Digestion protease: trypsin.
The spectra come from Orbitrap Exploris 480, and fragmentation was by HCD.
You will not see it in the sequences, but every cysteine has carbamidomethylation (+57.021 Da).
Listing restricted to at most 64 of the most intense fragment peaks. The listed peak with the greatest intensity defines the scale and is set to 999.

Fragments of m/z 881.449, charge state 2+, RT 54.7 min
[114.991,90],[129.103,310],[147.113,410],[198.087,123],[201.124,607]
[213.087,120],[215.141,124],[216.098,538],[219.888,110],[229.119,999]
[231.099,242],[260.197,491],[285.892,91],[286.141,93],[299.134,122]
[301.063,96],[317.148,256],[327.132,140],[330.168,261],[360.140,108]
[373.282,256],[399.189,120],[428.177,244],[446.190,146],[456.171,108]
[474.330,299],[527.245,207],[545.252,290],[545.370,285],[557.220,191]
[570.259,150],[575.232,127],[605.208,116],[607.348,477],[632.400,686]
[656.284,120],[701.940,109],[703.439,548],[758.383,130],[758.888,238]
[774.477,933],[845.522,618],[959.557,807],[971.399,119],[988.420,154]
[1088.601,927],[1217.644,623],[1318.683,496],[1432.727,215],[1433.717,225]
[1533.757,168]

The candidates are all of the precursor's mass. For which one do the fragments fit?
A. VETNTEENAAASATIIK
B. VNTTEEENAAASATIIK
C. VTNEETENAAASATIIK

A

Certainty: very strong
Fragment assignments: y1-H2O at 129.103 | y1 at 147.113 | int TN-H2O at 198.087 | a2 at 201.124 | int ET-H2O at 213.087 | int TI at 215.141 | int TN at 216.098 | b2 at 229.119 | int ET at 231.099 | y2 at 260.197 | int TNT-H2O at 299.134 | int TNT at 317.148 | b3 at 330.168 | int TEE at 360.140 | y3 at 373.282 | int ETNT at 446.190 | y4 at 474.330 | b5-H2O at 527.245 | b5 at 545.252 | y5 at 545.370 | y6 at 632.400 | b6-H2O at 656.284 | y7 at 703.439 | y15-H2O++ at 758.383 | y15-NH3++ at 758.888 | y8 at 774.477 | y9 at 845.522 | y10 at 959.557 | b9-NH3 at 971.399 | b9 at 988.420 | y11 at 1088.601 | y12 at 1217.644 | y13 at 1318.683 | y14 at 1432.727